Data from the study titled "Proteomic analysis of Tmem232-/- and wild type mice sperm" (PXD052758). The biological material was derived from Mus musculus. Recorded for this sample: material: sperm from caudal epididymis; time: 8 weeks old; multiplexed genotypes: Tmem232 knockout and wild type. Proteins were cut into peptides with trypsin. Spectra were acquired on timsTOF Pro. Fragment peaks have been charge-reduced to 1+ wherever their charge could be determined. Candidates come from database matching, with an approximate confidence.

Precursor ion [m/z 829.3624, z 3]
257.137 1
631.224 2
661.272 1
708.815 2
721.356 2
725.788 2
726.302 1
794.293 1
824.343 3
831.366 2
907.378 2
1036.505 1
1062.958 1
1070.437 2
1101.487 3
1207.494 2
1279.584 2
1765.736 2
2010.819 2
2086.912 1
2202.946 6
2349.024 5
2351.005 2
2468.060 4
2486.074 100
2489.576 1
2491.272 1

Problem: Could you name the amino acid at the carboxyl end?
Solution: K, that is, lysine.

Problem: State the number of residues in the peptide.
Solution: A total of 21 residues.

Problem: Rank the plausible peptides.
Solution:
- HFDC(cam)AYLYHNESEVGMGISEK (confidence 0.99)

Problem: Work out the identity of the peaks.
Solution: 2486.074: parent, 2349.024: y20, 1101.487: y19++, 1207.494: b9, 631.224: b5, 725.788: b11++, 1070.437: b8, 708.815: y13++, 721.356: y7, 907.378: b7, 1765.736: b14, 2010.819: b17, 1279.584: y12, 661.272: b10++, 794.293: b6, 2086.912: y18, 1036.505: y10, 257.137: a2